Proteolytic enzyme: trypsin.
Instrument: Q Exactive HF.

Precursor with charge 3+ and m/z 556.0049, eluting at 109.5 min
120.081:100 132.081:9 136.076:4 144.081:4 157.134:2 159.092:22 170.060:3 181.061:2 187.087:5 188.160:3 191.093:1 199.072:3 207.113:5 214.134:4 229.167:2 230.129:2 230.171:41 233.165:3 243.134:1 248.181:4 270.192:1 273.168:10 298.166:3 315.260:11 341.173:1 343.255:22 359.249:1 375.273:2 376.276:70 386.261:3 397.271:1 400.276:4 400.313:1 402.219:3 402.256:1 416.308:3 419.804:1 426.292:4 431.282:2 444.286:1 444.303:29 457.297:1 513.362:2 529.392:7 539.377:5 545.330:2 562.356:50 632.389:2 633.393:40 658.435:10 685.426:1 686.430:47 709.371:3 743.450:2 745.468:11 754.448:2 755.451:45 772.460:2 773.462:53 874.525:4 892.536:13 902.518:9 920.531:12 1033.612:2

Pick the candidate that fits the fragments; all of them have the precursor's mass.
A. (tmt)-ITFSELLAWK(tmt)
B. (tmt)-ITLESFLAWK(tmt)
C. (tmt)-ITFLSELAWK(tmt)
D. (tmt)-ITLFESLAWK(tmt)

B, namely (tmt)-ITLESFLAWK(tmt). Ion types: b and y; matched: 7 for A, 9 for B, 7 for C and 7 for D.

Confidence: 99%
Fragment matches: 376.276 y(1) | 562.356 y(2) | 633.393 y(3) | 343.255 b(1) | 444.303 b(2) | 686.430 b(4) | 773.462 b(5) | 920.531 b(6) | 1033.612 b(7) | 359.249 y(1)-17 | 545.330 y(2)-17 | 273.168 y(2)-17(2+) | 426.292 b(2)-18 | 539.377 b(3)-18 | 755.451 b(5)-18 | 902.518 b(6)-18 | 315.260 a(1) | 416.308 a(2) | 529.392 a(3) | 658.435 a(4) | 745.468 a(5) | 892.536 a(6) | 243.134 internal-LE | 120.081 immonium F | 159.092 immonium W | 230.171 intact tag